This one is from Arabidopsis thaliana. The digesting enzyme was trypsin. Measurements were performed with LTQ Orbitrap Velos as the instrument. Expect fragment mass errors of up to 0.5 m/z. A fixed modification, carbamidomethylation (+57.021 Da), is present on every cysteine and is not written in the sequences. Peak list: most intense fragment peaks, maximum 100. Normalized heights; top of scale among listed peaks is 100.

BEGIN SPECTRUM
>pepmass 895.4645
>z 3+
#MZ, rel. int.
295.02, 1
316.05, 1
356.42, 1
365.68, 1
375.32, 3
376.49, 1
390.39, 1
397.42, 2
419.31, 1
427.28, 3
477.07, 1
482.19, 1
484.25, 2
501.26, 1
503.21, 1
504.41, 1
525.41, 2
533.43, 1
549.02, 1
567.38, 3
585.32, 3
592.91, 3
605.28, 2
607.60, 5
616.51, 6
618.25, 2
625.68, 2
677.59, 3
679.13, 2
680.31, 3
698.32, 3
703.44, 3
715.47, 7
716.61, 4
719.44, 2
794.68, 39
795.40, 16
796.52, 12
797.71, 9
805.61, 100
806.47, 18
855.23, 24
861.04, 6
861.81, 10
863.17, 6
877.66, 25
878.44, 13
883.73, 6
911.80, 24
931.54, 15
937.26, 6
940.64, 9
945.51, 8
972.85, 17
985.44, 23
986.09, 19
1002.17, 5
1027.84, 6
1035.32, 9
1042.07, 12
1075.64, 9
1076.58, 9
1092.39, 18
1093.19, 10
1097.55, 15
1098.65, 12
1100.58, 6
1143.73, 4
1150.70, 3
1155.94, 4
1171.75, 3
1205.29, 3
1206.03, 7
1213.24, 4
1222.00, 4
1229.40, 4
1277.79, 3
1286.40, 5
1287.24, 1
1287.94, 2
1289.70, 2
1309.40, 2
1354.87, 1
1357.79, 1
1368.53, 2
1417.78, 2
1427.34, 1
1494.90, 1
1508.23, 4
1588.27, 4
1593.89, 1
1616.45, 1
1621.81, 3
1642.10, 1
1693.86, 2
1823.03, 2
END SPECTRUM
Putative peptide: LDDGTTLFLVPPSDFLTDVLQVTR with a sodium ion in place of a proton (+21.982 Da); the site is not settled
Conf.: good
Annotated peaks:
m/z 805.61: y14^2+
m/z 911.80: y16^2+
m/z 855.23: y15^2+
m/z 985.44: b18^2+ or y17^2+
m/z 1092.39: y19^2+
m/z 1075.64: b10
m/z 1035.32: b19^2+
m/z 715.47: y6
m/z 616.51: y5
m/z 607.60: y10^2+
m/z 1286.40: y23^2+
m/z 716.61: y6 isotope
m/z 1205.29: b22^2+
m/z 585.32: b6-18
m/z 375.32: y3
m/z 679.13: b13^2+